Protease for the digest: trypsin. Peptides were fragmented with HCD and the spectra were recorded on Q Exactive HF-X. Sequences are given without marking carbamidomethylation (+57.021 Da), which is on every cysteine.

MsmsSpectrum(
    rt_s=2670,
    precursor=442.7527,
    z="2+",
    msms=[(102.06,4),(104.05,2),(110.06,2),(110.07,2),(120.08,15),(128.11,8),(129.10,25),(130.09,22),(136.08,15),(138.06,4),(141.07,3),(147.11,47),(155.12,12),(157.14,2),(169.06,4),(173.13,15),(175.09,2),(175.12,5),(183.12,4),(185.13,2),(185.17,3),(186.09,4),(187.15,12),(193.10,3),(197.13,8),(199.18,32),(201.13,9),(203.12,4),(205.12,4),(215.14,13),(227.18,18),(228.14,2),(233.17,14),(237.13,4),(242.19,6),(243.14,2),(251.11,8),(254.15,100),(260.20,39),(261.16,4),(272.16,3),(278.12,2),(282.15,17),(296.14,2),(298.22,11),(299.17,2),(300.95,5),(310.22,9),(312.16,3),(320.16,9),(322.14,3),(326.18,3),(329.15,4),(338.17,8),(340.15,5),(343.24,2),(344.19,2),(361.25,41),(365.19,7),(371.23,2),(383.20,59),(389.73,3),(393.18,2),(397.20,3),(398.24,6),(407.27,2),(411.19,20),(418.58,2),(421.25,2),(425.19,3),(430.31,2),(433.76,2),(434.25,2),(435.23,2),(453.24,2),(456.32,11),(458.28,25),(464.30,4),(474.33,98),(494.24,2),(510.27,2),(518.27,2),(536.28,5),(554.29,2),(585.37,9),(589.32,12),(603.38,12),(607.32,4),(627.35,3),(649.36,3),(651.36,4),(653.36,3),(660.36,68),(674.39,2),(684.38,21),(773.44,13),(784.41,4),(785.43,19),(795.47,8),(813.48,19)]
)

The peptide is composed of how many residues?
Number of residues: 8.

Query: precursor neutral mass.
Applying (m/z − 1.00728) × 2 yields 883.491 Da.

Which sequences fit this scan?
VTGYGFLK
Match probability: 99%

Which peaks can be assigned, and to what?
120.08: imm. F | 129.10: y1-H2O | 130.09: y1-NH3 | 136.08: imm. Y | 147.11: y1 | 173.13: a2 | 183.12: b2-H2O | 201.13: b2 | 242.19: y2-H2O | 260.20: y2 | 407.27: y3 | 464.30: y4 | 627.35: y5 | 684.38: y6 | 785.43: y7

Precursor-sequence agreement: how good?
The computed m/z is 442.7475; the error is therefore +11.9 ppm.

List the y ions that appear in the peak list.
y1, y2, y3, y4, y5, y6 and y7.